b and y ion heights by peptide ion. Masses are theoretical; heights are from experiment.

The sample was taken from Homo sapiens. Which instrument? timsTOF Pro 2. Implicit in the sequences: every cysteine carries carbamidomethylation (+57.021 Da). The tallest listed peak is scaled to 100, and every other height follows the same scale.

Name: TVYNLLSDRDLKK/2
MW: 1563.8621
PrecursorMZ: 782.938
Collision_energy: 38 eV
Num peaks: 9
388.29 83 y3
478.23 64 b4
659.42 90 y5
704.40 84 b6
774.45 100 y6
974.56 43 y8
1062.56 38 b9
1177.58 39 b10
1201.69 51 y10

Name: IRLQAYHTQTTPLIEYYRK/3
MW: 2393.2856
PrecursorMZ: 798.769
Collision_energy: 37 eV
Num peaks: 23
383.28 51 b3
441.75 35 b7++
492.27 76 b8++
511.34 52 b4
541.31 67 y8++
556.30 52 b9++
582.37 70 b5
606.83 35 b10++
629.34 41 y4
657.35 72 b11++
745.44 72 b6
756.91 48 y12++
758.38 72 y5
762.42 50 b13++
818.96 100 b14++
871.47 39 y6
883.48 47 b15++
983.54 47 b8
1081.60 21 y8
1182.65 62 y9
1212.65 45 b10
1283.70 16 y10
1411.76 7 y11

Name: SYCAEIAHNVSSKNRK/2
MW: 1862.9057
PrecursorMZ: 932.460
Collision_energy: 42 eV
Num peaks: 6
411.13 100 b3
417.26 79 y3
818.48 44 y7
932.39 80 b8
1140.62 67 y10
1253.71 23 y11

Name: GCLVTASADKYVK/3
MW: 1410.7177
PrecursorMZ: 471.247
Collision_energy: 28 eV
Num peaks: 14
331.14 22 b3
405.72 22 y7++
409.24 22 y3
441.24 38 y8++
491.76 26 y9++
537.34 21 y4
541.30 24 y10++
597.84 17 y11++
652.37 16 y5
689.33 7 b7
723.40 13 y6
810.44 100 y7
881.47 40 y8
982.52 12 y9

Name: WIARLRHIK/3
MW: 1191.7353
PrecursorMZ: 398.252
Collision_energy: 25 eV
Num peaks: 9
397.26 22 y3
398.75 43 b6++
447.29 36 y7++
467.28 38 b7++
503.84 100 y8++
523.82 36 b8++
553.36 43 y4
666.44 3 y5
796.49 16 b6

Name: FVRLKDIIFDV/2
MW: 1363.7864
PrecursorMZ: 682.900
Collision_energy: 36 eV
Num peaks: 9
380.18 57 y3
493.27 7 y4
516.33 50 b4
606.35 54 y5
644.42 46 b5
759.45 65 b6
872.54 73 b7
985.62 100 b8
1132.69 54 b9

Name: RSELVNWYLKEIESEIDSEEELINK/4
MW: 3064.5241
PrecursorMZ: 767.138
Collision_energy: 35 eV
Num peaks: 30
244.14 60 b2
373.18 41 b3
374.24 69 y3
486.27 45 b4
487.32 35 y4
585.34 47 b5
595.30 79 y10++
616.37 48 y5
699.38 56 b6
709.88 68 b11++
745.41 61 y6
766.42 78 b12++
830.94 61 b13++
874.45 50 y7
874.45 52 b14++
885.46 58 b7
938.98 100 b15++
961.48 70 y8
995.52 34 b16++
1048.52 15 b8
1053.03 69 b17++
1076.51 13 y9
1096.55 43 b18++
1161.07 52 b19++
1161.61 29 b9
1189.59 45 y10
1290.11 71 b21++
1290.64 44 y21++
1346.65 38 b22++
1347.18 46 y22++

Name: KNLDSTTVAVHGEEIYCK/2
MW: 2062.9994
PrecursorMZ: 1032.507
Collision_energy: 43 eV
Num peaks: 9
307.14 87 y2
470.21 100 y3
471.26 70 b4
558.29 57 b5
760.38 69 b7
859.45 56 b8
898.40 25 y7
1029.56 89 b10
1035.46 89 y8

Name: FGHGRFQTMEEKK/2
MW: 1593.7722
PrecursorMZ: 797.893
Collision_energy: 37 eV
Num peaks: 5
342.16 20 b3
664.33 100 y5
830.41 91 b7
1320.58 55 b11
1448.67 43 b12

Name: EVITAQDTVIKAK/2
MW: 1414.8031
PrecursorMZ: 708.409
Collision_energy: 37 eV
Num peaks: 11
346.24 26 y3
443.25 100 b4
459.33 35 y4
659.45 28 y6
774.47 23 y7
858.42 30 b8
902.53 21 y8
973.57 34 y9
1070.57 9 b10
1074.62 13 y10
1187.70 22 y11

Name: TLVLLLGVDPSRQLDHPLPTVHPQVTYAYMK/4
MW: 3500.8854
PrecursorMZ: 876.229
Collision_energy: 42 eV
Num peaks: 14
314.21 69 b3
427.29 54 b4
540.38 69 b5
550.78 81 y9++
619.31 55 y10++
653.46 43 b6
872.96 100 y15++
875.43 45 y7
879.50 74 b16++
941.49 37 y16++
1083.62 8 b20++
1100.54 62 y9
1201.68 52 b22++
1237.60 53 y10

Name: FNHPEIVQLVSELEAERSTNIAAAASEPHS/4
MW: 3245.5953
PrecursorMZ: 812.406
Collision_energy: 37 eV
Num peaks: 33
314.14 67 y6++
340.16 54 y3
385.18 60 y8++
420.70 92 y9++
539.79 100 b9++
556.24 52 y5
584.78 47 y12++
589.32 67 b10++
627.27 83 y6
632.84 43 b11++
698.31 51 y7
706.35 21 y14++
738.36 45 b6
769.35 36 y8
806.39 30 y16++
818.42 48 b14++
840.38 39 y9
870.91 42 y17++
918.46 31 b16++
927.45 53 y18++
953.47 49 y10
965.48 50 b8
1035.49 71 y20++
1067.51 11 y11
1078.57 33 b9
1090.55 29 b19++
1141.57 58 y22++
1147.57 46 b20++
1177.64 30 b10
1204.12 46 b21++
1239.63 45 b22++
1275.15 27 b23++
1393.71 16 b12